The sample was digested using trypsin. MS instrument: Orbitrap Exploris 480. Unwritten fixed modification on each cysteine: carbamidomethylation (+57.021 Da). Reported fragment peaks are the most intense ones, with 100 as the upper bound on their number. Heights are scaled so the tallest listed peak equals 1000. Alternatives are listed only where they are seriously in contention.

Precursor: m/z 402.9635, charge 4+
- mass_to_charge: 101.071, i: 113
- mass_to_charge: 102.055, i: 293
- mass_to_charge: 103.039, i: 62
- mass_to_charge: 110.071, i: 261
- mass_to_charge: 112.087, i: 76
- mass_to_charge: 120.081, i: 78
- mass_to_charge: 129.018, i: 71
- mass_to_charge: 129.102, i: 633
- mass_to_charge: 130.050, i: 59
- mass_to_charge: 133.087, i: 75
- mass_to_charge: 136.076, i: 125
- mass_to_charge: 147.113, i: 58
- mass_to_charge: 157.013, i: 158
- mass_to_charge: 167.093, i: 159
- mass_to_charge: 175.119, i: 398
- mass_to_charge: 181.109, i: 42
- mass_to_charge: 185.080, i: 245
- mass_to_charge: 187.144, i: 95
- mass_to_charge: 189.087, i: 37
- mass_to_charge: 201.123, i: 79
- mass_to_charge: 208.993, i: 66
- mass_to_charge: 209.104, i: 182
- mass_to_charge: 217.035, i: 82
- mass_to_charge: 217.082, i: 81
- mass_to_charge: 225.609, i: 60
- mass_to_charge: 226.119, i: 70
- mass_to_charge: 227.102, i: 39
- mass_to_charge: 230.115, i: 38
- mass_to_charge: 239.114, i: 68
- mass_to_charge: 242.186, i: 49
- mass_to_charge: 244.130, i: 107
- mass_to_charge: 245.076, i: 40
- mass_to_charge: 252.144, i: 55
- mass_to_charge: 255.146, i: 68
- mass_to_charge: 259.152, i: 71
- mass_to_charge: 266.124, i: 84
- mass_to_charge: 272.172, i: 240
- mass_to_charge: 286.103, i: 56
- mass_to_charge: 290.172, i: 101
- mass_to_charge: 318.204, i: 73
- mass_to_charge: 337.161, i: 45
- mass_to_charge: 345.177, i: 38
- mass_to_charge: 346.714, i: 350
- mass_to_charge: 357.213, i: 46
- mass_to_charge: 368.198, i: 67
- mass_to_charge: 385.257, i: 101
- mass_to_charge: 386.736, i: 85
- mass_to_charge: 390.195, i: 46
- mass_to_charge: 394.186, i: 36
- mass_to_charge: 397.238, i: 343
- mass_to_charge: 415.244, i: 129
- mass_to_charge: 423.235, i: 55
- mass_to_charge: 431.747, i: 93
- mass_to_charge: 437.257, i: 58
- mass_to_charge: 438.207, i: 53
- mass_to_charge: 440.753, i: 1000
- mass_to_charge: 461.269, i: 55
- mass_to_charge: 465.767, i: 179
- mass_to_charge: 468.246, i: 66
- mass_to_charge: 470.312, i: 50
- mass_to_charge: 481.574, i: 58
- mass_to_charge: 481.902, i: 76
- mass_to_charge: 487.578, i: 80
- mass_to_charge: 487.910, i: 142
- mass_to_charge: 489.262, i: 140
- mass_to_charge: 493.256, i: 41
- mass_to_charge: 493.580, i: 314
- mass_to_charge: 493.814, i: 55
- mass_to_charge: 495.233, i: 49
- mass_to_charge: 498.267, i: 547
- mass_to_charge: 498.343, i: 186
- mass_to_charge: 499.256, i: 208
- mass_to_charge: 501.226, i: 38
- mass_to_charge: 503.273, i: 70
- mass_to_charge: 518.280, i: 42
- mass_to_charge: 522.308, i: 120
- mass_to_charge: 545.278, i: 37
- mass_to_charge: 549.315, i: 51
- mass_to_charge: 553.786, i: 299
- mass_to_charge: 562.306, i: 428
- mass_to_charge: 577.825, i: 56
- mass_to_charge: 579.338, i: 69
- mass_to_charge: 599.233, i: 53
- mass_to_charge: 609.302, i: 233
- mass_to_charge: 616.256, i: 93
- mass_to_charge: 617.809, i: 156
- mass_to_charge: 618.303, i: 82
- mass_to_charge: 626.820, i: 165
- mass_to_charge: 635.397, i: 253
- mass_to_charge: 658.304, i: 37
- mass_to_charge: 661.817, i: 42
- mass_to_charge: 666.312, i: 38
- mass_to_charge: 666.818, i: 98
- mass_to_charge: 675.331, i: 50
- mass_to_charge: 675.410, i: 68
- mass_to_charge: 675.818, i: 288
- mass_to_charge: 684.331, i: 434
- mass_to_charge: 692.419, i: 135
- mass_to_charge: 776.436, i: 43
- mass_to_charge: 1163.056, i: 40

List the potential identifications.
IKDEQDSTLTFRR (0.99)

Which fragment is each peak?
101.071 imm. Q, 102.055 imm. E, 112.087 imm. R-NH3, 120.081 imm. F, 175.119 y1+, 189.087 internal ST, 217.082 internal DE-CO, 242.186 b2+, 244.130 internal KD, 245.076 internal DE, 290.172 y4++, 346.714 y5++, 357.213 b3+, 397.238 y6++, 431.747 y7-H2O++, 440.753 y7++, 468.246 b4-H2O+, 489.262 y8-H2O++, 498.267 y8++, 499.256 y12+++, 553.786 y9-NH3++, 579.338 y4+, 617.809 y10-H2O++, 618.303 y10-NH3++, 626.820 y10++, 675.331 y11-H2O++, 675.818 y11-NH3++, 684.331 y11++, 692.419 y5+, 776.436 y6-NH3+

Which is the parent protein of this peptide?
Succinate dehydrogenase [ubiquinone] iron-sulfur subunit, mitochondrial (SDH2, P21801), residues 73 to 85.